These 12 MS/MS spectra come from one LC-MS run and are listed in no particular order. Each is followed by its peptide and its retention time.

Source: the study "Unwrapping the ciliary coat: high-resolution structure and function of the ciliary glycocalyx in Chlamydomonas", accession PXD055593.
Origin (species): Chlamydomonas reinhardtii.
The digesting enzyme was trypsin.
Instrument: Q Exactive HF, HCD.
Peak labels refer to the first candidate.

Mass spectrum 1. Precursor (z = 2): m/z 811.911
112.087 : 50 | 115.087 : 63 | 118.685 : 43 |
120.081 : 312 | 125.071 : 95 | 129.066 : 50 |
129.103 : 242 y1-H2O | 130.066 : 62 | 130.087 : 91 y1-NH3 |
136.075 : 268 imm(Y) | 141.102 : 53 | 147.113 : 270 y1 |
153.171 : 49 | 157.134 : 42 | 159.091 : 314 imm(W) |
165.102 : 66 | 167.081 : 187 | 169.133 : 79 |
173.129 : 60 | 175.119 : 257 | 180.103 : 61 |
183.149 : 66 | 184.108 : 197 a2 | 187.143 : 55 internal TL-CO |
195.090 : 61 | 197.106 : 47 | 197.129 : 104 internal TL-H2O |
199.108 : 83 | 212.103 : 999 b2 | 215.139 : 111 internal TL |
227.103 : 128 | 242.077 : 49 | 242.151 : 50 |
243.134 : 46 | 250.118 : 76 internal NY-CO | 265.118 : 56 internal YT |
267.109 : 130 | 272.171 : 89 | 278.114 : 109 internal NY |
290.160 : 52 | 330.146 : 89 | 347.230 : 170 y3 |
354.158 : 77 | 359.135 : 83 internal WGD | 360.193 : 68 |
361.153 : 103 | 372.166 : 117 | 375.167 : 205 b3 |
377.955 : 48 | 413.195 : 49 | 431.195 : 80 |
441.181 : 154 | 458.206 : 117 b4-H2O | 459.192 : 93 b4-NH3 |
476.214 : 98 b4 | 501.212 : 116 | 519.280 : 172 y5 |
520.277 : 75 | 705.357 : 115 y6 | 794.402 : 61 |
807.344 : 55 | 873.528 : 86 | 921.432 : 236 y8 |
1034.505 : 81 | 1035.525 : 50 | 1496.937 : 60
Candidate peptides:
1) PNYTLISEWGDSLK	very strong
Elution time: 161.2 minutes

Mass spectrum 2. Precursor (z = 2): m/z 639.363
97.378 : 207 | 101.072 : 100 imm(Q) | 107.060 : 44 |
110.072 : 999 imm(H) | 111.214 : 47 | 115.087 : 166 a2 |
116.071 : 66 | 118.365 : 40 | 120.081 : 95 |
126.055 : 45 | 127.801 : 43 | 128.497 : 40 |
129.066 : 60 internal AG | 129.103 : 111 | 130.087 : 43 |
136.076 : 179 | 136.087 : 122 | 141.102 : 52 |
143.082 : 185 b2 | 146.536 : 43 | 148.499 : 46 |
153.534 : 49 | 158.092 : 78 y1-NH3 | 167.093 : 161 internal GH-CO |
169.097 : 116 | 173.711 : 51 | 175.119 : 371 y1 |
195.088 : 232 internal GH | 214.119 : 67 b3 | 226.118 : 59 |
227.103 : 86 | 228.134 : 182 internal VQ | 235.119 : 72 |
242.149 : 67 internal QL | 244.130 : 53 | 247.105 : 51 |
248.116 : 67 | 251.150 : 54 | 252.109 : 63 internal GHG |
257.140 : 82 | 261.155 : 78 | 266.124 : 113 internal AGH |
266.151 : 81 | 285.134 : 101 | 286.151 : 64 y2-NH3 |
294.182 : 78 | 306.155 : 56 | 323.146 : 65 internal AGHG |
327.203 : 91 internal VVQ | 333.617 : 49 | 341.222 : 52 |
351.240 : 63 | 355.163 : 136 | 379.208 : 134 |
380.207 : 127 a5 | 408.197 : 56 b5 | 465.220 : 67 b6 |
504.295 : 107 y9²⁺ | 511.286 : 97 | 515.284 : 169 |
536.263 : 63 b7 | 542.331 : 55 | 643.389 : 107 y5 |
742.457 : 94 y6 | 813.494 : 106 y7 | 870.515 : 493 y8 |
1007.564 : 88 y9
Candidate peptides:
1) AAAGHGAVVQLQR	very strong
Elution time: 106.9 minutes

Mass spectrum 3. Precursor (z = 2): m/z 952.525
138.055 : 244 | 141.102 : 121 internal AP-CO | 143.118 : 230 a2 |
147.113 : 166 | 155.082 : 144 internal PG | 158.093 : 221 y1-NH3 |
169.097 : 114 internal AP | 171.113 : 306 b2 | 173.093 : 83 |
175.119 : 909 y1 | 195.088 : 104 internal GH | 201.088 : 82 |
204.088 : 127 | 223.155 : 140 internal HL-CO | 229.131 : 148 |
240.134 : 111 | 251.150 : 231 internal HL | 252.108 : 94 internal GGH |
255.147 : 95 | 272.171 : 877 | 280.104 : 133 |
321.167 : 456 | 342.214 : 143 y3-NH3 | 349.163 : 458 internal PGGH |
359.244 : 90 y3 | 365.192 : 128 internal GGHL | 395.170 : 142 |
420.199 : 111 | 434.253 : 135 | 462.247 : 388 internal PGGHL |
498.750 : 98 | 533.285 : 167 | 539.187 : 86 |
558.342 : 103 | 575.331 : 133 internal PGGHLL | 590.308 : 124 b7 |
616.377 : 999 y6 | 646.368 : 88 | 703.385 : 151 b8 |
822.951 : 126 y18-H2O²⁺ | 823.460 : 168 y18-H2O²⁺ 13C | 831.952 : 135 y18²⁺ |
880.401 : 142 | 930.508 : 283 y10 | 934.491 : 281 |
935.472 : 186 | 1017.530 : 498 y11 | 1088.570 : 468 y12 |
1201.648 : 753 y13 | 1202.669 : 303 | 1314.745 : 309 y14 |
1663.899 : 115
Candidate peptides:
1) AVAPGGHLLASGAADGTVALR	very strong
Elution time: 113.2 minutes

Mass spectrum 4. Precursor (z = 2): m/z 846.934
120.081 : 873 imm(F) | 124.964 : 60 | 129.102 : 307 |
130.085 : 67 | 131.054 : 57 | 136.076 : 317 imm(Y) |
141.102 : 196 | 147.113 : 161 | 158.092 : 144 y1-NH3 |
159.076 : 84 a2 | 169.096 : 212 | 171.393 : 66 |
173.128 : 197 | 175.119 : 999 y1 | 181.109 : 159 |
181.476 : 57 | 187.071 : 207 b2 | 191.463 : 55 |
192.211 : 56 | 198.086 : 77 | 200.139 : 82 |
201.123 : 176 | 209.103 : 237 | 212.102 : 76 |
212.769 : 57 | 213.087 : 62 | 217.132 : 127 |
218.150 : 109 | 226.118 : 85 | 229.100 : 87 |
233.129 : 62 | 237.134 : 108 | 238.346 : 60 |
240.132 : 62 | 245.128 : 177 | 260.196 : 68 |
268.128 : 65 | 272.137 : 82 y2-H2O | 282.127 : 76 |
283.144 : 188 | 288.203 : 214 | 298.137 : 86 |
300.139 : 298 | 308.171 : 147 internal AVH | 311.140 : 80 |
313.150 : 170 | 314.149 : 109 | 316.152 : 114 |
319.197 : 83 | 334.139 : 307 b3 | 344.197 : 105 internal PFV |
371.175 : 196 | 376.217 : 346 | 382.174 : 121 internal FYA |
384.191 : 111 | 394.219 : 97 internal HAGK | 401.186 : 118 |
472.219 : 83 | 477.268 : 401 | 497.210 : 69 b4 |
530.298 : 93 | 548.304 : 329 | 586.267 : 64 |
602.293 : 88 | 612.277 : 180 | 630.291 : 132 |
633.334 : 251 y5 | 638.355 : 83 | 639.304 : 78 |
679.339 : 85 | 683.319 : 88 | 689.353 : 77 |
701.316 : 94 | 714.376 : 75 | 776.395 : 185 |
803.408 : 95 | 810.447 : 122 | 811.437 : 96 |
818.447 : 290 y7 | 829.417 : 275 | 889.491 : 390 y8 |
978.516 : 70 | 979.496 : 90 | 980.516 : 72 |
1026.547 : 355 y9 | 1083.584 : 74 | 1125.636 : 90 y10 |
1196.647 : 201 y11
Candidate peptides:
1) GEFYAVHAGKPFVDR	very strong
Elution time: 95.5 minutes

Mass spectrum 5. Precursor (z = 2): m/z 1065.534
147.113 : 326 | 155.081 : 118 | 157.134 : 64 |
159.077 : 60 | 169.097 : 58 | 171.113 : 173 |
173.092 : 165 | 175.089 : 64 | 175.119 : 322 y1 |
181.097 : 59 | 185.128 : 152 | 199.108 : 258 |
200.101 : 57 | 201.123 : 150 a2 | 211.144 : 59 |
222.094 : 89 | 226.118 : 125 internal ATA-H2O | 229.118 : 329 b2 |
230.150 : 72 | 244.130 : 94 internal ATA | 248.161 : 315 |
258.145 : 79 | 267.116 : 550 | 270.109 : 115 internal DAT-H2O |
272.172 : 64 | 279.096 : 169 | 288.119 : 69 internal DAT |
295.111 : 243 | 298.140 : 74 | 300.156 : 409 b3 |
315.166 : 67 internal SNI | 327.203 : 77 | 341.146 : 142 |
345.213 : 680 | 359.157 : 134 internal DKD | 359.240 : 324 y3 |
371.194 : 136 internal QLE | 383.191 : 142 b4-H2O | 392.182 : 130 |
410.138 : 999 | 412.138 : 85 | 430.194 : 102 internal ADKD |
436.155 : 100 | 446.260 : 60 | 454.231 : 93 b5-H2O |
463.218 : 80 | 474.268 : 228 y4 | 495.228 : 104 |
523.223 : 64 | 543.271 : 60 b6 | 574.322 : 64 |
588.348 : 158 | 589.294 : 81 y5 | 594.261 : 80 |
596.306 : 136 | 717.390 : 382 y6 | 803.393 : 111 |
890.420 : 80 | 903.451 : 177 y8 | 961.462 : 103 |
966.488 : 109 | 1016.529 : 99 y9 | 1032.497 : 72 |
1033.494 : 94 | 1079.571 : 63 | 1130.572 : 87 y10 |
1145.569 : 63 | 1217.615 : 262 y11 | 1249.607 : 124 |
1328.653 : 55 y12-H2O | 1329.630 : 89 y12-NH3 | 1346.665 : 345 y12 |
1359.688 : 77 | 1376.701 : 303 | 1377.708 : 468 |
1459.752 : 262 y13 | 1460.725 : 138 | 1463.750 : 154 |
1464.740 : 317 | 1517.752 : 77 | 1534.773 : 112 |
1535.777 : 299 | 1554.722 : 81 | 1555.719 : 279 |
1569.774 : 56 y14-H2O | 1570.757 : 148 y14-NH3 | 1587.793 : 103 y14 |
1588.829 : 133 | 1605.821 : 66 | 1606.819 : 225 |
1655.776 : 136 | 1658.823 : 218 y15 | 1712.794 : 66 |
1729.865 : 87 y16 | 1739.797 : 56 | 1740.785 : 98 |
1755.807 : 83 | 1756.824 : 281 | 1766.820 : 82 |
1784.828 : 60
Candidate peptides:
1) LDATAAQLESNIADKDDALR	very strong
Elution time: 149.7 minutes

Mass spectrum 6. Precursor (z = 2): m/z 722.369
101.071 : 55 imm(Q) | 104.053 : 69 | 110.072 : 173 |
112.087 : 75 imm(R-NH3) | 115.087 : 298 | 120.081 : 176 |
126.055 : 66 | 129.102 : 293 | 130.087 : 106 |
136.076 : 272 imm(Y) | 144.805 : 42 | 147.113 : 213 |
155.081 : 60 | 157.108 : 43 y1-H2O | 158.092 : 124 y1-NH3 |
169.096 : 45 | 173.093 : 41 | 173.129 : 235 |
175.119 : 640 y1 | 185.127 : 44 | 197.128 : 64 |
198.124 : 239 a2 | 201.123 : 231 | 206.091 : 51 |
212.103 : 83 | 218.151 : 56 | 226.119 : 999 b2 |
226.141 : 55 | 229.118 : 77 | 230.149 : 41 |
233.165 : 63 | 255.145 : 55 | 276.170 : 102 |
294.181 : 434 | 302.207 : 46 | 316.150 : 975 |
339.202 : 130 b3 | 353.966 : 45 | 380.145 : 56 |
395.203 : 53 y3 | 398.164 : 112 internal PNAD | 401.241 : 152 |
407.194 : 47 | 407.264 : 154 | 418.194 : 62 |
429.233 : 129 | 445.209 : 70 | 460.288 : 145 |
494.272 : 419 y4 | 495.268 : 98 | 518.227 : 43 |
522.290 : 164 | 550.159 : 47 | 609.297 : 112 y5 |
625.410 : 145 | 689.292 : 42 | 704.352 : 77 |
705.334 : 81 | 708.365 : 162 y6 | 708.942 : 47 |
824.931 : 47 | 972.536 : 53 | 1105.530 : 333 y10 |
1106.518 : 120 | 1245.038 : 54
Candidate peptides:
1) PQLPNADVDVGYR	very strong
Elution time: 100.1 minutes

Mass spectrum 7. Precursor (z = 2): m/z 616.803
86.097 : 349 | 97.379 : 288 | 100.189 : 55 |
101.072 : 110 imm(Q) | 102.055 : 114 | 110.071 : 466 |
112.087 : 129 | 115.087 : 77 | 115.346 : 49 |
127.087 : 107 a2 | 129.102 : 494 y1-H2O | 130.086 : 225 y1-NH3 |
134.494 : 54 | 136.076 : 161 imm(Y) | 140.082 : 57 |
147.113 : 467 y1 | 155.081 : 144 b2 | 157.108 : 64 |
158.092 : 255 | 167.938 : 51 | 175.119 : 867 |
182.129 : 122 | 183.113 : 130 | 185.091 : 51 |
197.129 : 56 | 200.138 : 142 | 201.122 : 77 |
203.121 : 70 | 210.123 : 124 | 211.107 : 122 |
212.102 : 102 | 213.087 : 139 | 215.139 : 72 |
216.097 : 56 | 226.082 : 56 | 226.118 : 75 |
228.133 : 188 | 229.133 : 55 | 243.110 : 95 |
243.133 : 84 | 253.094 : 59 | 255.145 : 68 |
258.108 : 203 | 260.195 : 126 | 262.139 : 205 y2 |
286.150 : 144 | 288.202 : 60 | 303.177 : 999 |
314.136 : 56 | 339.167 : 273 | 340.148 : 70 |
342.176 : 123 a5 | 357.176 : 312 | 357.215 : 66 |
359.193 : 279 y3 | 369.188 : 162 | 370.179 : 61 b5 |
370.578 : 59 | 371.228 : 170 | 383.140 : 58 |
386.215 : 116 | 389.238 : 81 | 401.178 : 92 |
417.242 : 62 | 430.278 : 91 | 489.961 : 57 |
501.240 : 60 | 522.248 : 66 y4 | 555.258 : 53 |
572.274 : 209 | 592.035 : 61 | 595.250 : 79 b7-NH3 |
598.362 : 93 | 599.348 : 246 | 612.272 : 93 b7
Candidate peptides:
1) PGSGANQVYPDK	very strong
Elution time: 61.0 minutes

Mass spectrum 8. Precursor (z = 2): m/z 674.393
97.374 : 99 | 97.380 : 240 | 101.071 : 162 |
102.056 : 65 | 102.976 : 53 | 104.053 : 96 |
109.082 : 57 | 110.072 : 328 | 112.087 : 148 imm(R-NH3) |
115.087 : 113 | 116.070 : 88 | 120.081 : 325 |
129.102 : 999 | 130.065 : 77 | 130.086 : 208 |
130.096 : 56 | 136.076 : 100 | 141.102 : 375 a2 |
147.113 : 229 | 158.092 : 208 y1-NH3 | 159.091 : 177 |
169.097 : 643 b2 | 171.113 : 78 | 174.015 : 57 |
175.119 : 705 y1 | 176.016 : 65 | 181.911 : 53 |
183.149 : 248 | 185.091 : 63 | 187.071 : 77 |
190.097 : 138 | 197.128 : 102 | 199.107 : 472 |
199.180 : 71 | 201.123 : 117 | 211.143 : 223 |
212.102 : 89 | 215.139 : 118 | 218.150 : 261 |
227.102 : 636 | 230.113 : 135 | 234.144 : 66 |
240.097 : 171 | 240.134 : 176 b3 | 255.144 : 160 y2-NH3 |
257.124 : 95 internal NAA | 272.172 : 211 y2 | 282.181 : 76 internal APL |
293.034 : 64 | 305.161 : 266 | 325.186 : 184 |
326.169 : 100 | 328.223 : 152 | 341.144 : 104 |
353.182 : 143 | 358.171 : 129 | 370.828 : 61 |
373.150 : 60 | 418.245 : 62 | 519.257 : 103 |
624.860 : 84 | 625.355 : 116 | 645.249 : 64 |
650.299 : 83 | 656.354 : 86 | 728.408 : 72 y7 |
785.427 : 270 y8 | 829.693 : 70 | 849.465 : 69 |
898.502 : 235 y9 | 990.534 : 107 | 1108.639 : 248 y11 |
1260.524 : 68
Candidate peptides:
1) PAAPLLGSNAALPR	very strong
Elution time: 119.0 minutes

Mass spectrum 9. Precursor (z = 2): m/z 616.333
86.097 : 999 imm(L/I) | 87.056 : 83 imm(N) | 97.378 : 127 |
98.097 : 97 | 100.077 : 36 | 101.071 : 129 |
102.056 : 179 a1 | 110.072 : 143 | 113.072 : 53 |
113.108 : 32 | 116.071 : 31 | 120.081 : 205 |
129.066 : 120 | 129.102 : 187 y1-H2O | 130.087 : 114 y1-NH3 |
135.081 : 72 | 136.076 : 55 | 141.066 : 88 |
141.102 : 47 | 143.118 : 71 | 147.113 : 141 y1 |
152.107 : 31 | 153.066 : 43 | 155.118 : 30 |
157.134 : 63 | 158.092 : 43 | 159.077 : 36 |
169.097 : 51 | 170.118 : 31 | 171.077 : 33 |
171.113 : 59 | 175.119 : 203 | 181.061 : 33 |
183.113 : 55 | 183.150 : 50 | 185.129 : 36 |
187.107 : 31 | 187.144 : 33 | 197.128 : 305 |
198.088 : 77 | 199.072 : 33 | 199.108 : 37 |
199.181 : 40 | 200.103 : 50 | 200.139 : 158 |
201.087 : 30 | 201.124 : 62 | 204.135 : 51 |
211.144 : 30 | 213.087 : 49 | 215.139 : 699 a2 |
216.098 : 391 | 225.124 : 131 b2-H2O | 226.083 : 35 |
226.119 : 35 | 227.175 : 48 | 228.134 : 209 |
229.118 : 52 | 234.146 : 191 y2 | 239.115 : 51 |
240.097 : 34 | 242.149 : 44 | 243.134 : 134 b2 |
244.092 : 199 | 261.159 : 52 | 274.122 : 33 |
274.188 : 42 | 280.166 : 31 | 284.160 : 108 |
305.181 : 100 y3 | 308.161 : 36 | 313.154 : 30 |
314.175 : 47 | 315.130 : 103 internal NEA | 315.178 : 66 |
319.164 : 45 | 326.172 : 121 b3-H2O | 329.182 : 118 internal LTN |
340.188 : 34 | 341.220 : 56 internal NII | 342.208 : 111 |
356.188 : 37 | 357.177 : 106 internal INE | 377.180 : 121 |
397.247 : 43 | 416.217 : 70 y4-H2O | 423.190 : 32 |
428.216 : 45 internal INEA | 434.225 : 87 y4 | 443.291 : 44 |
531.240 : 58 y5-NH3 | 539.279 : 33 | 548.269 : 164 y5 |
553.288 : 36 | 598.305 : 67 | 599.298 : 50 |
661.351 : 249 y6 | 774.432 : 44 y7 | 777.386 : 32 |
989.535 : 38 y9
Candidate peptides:
1) ELTNIINEASK	very strong
Elution time: 172.1 minutes

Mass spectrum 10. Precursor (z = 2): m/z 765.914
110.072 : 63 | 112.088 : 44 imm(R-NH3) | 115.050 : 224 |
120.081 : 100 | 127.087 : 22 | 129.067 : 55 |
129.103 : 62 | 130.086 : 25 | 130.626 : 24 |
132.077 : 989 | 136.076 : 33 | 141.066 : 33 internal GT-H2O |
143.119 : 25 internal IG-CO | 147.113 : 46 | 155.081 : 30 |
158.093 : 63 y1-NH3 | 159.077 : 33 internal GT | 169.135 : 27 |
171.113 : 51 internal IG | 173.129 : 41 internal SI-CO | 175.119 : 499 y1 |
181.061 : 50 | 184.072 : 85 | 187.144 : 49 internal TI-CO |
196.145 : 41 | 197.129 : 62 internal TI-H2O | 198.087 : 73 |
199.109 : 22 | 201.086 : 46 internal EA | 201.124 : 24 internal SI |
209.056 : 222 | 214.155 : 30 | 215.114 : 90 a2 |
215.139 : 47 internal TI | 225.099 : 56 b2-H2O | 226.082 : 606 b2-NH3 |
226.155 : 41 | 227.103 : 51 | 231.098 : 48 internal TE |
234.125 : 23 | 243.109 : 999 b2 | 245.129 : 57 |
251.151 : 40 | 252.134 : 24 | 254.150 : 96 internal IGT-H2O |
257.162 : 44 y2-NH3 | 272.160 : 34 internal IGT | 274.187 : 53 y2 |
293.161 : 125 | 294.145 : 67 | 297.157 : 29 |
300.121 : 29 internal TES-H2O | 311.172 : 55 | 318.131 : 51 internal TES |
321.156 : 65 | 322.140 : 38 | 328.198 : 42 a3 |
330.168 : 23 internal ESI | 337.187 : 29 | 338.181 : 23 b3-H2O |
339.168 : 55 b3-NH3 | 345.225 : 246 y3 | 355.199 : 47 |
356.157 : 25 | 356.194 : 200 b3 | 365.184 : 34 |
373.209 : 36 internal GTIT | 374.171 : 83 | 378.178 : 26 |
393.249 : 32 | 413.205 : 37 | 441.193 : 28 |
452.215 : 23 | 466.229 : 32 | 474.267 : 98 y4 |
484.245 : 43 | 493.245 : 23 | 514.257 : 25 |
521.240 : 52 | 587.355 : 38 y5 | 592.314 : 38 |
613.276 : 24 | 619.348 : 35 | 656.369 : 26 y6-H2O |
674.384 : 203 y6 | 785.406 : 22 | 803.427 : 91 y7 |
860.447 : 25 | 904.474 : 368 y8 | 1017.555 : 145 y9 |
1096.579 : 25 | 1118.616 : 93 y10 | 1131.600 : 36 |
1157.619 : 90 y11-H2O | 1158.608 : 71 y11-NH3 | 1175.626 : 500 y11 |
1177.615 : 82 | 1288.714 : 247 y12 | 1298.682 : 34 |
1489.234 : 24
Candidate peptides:
1) NQIGTITESIEAVR	very strong
Elution time: 129.1 minutes

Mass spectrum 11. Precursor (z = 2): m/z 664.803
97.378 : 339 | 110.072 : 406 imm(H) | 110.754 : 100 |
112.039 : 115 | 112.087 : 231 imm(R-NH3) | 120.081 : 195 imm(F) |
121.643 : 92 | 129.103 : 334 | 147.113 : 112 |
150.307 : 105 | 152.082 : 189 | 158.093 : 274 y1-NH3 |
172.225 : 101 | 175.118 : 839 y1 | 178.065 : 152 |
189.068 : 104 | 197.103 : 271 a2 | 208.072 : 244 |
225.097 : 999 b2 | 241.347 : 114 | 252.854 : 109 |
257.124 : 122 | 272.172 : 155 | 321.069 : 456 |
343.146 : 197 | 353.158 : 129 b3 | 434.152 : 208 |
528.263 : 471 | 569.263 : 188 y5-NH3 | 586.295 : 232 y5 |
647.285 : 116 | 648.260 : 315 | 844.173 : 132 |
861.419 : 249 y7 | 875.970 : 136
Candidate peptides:
1) SHQDFQPGEQR	very strong
Elution time: 37.0 minutes

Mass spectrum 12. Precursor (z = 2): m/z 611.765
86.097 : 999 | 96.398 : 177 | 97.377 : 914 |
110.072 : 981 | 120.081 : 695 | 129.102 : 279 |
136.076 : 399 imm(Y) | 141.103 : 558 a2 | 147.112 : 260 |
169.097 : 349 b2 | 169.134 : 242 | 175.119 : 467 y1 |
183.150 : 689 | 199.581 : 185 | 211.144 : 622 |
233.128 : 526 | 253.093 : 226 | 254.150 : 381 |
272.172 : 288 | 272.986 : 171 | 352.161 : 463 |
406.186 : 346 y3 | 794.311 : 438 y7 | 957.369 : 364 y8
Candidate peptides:
1) PAPYSADDC(+57.02)AR	very strong
Elution time: 140.6 minutes